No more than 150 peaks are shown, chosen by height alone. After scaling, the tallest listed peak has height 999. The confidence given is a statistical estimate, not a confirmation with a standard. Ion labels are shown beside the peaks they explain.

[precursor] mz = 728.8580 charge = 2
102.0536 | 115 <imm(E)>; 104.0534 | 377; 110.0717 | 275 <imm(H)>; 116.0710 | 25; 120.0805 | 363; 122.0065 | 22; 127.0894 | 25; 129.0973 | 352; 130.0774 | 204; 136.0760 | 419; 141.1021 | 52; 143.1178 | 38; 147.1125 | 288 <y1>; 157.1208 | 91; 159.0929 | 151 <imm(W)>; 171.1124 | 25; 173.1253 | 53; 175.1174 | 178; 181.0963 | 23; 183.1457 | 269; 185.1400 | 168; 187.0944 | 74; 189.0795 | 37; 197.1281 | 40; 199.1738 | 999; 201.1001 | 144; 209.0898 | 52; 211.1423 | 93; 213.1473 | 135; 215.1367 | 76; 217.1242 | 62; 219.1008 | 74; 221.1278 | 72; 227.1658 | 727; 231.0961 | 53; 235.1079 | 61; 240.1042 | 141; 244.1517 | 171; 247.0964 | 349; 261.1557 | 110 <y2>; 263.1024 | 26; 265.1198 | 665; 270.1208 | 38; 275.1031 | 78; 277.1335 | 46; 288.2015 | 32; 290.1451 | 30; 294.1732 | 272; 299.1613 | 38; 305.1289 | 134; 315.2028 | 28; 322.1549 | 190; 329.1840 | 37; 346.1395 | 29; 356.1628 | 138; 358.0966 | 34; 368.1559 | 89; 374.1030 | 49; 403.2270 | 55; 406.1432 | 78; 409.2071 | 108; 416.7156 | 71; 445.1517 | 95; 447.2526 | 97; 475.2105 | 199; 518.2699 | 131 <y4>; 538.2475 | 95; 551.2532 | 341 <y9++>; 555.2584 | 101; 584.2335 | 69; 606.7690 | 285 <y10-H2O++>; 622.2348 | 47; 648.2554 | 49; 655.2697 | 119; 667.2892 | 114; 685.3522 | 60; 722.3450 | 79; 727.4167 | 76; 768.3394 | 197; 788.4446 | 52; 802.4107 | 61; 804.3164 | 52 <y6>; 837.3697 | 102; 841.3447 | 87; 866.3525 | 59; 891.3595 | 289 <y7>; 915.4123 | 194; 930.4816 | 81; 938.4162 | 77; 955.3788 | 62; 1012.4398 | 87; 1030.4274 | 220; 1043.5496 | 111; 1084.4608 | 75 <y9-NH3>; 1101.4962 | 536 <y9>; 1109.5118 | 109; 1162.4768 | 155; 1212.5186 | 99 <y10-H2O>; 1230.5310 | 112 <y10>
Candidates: {"LLEPISC[+45.9877]HAWNK": 0.99}
Modifications: methylthio (MMTS) blocking on C7
Molecular formula: C65H101N17O17S2
Calculated mass: 1455.7003 Da
Mass error: +0.8 ppm
Neutral mass: 1455.701 Da
Order taken from the database: P4-I5, C7-H8, A9-W10

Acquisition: Species of origin: Gallus gallus. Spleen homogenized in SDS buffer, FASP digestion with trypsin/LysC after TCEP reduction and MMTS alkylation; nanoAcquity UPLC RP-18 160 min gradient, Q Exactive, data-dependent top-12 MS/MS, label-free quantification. The sample was digested using trypsin. MS used: Q Exactive.